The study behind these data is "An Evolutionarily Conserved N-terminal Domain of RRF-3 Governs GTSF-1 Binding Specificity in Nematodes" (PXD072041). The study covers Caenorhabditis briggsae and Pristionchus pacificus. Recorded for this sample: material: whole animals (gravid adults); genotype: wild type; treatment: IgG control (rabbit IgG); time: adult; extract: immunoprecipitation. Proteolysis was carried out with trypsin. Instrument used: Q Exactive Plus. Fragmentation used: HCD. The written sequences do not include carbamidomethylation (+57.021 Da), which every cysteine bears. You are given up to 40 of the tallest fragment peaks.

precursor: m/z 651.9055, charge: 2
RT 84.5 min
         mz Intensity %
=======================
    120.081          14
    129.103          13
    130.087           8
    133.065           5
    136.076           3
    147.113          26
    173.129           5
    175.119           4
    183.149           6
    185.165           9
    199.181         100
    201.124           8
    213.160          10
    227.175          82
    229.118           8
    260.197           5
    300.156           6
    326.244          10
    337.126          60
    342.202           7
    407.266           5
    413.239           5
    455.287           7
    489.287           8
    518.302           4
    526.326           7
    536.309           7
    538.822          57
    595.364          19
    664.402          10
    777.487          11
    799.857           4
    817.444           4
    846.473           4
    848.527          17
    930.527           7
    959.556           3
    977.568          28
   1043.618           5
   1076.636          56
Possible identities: {"IIVEAIKEFIK": "99%"}
Formula: C63H107N13O16
Calculated mass: 1301.7959 Da
Mass error: +0.4 ppm
Matched intensity: 84%
Residues the ladder does not order: none
Interpreted peaks: 147.113 y1 +K, 260.197 y2 +I, 407.266 y3 +F, 536.309 y4 +E, 664.402 y5 +K, 777.487 y6 +I, 848.527 y7 +A, 977.568 y8 +E, 489.287 y8++, 1076.636 y9 +V, 538.822 y9++, 595.364 y10++ +I, 227.175 b2 +II, 326.244 b3 +V, 455.287 b4 +E, 526.326 b5 +A, 1043.618 b9, 129.103 y1-H2O, 130.087 y1-NH3, 518.302 y4-H2O, 959.556 y8-H2O, 199.181 a2, 185.165 int(IV-CO), 201.124 int(VE-CO), 213.160 int(IV), 229.118 int(VE), 300.156 int(VEA), 342.202 int(IVE), 413.239 int(IVEA), 120.081 Imm-F